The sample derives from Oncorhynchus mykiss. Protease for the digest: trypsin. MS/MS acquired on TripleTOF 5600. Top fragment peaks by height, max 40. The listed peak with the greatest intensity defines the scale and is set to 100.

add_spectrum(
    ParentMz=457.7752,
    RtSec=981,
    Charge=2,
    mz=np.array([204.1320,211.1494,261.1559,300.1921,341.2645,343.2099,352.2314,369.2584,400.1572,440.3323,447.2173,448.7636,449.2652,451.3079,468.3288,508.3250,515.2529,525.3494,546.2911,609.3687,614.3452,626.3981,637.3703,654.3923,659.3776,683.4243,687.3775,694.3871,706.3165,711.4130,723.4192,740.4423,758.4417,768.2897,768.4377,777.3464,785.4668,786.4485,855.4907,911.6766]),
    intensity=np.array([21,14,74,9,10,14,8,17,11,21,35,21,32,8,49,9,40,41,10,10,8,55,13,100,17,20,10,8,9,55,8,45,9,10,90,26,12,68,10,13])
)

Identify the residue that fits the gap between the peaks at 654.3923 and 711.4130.
Measured gap 57.0207 versus residue mass 57.0215: a match to glycine (G).

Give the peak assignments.
204.1320  y2 +GK
261.1559  y3 +G
447.2173  y5 +GE
546.2911  y6 +V
659.3776  y7 +L
758.4417  y8 +V
369.2584  b3 +RVL
468.3288  b4 +V
525.3494  b5 +G
654.3923  b6 +E
711.4130  b7 +G
768.4377  b8 +G
740.4423  y8-18
352.2314  b3-17
451.3079  b4-17
508.3250  b5-17
637.3703  b6-17
694.3871  b7-17
341.2645  a3
440.3323  a4
626.3981  a6
448.7636  prec-18(2+)
449.2652  prec-17(2+)

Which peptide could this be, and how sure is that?
- RVLVGEGGK - firm

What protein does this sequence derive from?
Small ribosomal subunit protein uS17 (A0A8C7PU92), residues 51 to 59; it is shared, with other genes numbering 6.

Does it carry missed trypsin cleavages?
Missed sites: 1, after R1.

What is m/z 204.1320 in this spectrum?
m/z 204.1320 is identified as y2, representing the last 2 residues (GK), charge 1+.